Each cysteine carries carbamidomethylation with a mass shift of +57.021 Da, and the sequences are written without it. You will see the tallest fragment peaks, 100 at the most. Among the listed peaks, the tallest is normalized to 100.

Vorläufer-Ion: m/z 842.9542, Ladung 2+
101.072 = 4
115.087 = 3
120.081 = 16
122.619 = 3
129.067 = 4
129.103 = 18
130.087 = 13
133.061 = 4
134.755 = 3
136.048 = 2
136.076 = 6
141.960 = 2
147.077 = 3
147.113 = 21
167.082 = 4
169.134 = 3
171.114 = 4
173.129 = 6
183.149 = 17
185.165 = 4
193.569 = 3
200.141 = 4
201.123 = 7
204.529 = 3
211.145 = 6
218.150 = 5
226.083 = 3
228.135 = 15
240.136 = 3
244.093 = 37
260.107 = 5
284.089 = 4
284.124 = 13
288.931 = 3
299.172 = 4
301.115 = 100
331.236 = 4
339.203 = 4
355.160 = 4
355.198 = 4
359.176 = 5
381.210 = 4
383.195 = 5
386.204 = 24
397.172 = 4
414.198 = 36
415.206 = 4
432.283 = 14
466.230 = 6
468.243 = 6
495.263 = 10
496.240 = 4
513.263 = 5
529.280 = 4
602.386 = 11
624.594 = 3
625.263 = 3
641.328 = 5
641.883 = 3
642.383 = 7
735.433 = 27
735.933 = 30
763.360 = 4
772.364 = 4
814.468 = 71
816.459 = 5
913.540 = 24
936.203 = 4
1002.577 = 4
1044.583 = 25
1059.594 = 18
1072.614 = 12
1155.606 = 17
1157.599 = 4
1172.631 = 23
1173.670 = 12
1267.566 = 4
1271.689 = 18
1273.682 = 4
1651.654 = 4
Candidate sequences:
* DQGLVQMVPDAVTLAK, probability 99%
Theoretical neutral mass: 1683.8866 Da; Mass error: +4.3 ppm; Cleavages seen: 12 of 15; Source protein: Phosphatidylinositol 3-kinase C2 domain-containing subunit gamma (PIK3C2G, O75747); Observed mass: 1683.894 Da; Stretches of unproven order: D1-Q2, P9-D10, A11-V12
Assignments:
* 301.115 = b3
* 814.468 = y8
* 244.093 = b2
* 414.198 = b4
* 1044.583 = y10
* 913.540 = y9
* 386.204 = a4
* 1172.631 = y11
* 147.113 = y1
* 129.103 = y1-H2O
* 1271.689 = y12
* 1155.606 = y11-NH3
* 228.135 = internal-VQ
* 432.283 = y4
* 284.124 = internal-PDA
* 130.087 = y1-NH3
* 602.386 = y6
* 495.263 = b5-H2O
* 201.123 = y2-NH3
* 359.176 = internal-VQM
* 641.328 = b6
* 218.150 = y2
* 383.195 = internal-VPDA
* 513.263 = b5
* 260.107 = internal-QM
* 496.240 = b5-NH3
* 772.364 = b7
* 284.089 = b3-NH3
* 200.141 = y2-H2O
* 331.236 = y3
* 101.072 = imm Q
* 299.172 = internal-QGL
* 397.172 = b4-NH3
* 171.114 = internal-GL
* 226.083 = b2-H2O

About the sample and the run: Source species: Homo sapiens. Sample conditions: method: Q Exactive, LC-MS/MS. The protease here was trypsin. The spectra were recorded with HCD fragmentation.